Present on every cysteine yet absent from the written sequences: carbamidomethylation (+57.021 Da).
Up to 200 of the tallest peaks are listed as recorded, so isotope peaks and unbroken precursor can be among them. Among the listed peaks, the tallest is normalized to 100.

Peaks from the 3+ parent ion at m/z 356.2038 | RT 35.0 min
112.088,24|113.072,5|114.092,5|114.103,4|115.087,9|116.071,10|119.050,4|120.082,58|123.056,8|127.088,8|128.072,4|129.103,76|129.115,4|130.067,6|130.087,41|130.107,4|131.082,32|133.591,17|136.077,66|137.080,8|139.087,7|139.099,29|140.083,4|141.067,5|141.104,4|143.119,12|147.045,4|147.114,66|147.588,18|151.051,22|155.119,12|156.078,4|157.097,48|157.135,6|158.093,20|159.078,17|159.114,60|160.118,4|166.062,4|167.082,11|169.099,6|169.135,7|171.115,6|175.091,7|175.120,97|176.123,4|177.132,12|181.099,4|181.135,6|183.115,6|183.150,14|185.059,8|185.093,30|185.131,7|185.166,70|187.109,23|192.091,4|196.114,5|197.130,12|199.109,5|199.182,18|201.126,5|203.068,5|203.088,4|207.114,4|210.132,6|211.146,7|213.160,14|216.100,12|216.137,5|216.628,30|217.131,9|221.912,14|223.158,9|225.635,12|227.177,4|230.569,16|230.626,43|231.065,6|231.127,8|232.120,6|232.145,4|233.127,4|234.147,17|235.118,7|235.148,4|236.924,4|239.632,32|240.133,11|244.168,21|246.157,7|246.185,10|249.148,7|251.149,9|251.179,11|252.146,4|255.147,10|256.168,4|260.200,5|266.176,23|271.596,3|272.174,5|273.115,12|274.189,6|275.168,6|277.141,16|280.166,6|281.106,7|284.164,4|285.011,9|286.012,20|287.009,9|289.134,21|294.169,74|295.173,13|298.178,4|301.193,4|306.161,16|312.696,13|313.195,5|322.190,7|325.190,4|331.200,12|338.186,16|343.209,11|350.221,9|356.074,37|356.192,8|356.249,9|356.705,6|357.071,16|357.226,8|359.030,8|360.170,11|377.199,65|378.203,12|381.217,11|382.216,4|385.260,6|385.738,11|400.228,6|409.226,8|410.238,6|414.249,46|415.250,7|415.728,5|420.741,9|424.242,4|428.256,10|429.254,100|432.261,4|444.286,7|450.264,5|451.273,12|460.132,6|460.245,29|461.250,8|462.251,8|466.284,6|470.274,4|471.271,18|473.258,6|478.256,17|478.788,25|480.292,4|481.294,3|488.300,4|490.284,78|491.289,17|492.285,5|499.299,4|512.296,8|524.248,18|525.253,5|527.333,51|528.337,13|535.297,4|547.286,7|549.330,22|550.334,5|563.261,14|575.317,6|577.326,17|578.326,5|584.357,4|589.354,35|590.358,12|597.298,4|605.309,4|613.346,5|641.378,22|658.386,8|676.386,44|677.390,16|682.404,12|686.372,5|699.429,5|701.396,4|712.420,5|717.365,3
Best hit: RHPSVLAMR, high, 99%
PTMs: none; Molecular formula: C45H79N17O11S; Calculated monoisotopic mass: 1065.5866 Da; Precursor error: +2.8 ppm; Intensity explained: 30%; Bond coverage: 7 of 8; Organism: Bombyx mori; Neutral mass: 1065.590 Da; Residues the ladder does not order: R1-H2
Ion assignments:
112.088,immonium R-NH3
129.115,a1
147.588,b2^2
158.093,y1-NH3
175.120,y1
176.123,y1+i
187.109,b3-H2O^2
196.114,b3^2
230.626,b4-H2O^2
231.127,b4-H2O^2+i
239.632,b4^2
240.133,b4^2+i
266.176,a2
277.141,b2-NH3
284.164,PSV internal
289.134,y2-NH3
294.169,b2
295.173,b2+i
306.161,y2
360.170,y3-NH3
377.199,y3
378.203,y3+i
450.264,a4
460.245,b4-H2O
461.250,b4-H2O+i
473.258,y4-NH3
478.256,b4
490.284,y4
491.289,y4+i
549.330,a5
550.334,a5+i
577.326,b5
578.326,b5+i
589.354,y5
590.358,y5+i
676.386,y6
677.390,y6+i

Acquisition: Sample species: Bombyx mori. Protease: trypsin. Recorded with HCD fragmentation (instrument: Orbitrap Exploris 480).